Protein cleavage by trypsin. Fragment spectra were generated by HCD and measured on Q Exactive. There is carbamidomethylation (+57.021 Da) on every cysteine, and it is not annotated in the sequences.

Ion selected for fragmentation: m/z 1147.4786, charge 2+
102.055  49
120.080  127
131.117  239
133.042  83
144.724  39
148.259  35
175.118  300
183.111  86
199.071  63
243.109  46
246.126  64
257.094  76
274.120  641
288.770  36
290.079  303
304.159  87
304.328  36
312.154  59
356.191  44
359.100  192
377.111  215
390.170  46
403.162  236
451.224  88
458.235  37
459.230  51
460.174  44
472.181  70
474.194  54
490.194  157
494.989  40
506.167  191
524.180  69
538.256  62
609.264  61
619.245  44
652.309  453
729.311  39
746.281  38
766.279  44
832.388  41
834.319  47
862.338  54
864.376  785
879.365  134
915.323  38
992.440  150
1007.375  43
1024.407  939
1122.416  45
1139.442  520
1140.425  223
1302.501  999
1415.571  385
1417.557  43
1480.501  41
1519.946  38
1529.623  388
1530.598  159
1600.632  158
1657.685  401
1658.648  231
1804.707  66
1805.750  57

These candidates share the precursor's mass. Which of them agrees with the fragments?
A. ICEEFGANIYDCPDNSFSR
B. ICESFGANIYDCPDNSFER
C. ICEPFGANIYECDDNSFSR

Option B. Match counts for b and y ions: 3 for A, 17 for B and 3 for C.

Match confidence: 99%
Matched peaks:
- immonium E, 102.055
- immonium F, 120.080
- immonium C(cam), 133.042
- y1, 175.118
- internal GAN, 243.109
- a2, 246.126
- b2, 274.120
- internal CE, 290.079
- y2, 304.159
- internal GANI, 356.191
- internal CES-18, 359.100
- internal CES, 377.111
- b3, 403.162
- y3, 451.224
- b4-18, 472.181
- b4, 490.194
- internal CESF, 524.180
- y4, 538.256
- b5-18, 619.245
- y5, 652.309
- b8-17, 862.338
- y7, 864.376
- b8, 879.365
- b9, 992.440
- y8-17, 1007.375
- y8, 1024.407
- y9-17, 1122.416
- y9, 1139.442
- y10, 1302.501
- y11, 1415.571
- y12, 1529.623
- y13, 1600.632
- y14, 1657.685